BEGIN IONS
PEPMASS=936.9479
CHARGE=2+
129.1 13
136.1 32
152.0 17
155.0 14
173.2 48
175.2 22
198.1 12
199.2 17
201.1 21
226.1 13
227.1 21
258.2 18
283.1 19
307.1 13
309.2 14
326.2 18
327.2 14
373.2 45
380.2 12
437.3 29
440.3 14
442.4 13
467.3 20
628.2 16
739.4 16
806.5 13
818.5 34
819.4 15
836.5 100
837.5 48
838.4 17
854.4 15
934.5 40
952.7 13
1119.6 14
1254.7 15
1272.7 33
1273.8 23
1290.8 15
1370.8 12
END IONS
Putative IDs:
- SIGSASPGPGQPPLSS[Phospho]PTR - 90%
- SIGSASPGPGQPPLS[Phospho]SPTR - 5%
Modified residues: phosphorylation on S16; Theoretical neutral mass: 1871.8779 Da; Error: +1.8 ppm; Bonds covered: 7 of 18; Source protein: Palmitoyltransferase ZDHHC5 (Zdhhc5, Q8VDZ4); Order not fixed by the main ion series: S1-I2, S4-S6, P7-P9, G10-Q11, P12-S16, P17-T18
Ions assigned for the leading candidate:
836.5	y8-98
173.2	a2
373.2	y3
934.5	y8
1272.7	y13-98
1273.8	y13-98 M+1
175.2	y1
201.1	b2
258.2	b3
739.4	y7-98
1119.6	y10
442.4	y4-98
1370.8	y13

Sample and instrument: In terms of species, the sample is from Mus musculus. Mass spectrometer used: Orbitrap Fusion Lumos. MS2 resolution: low (0.5 m/z tolerance).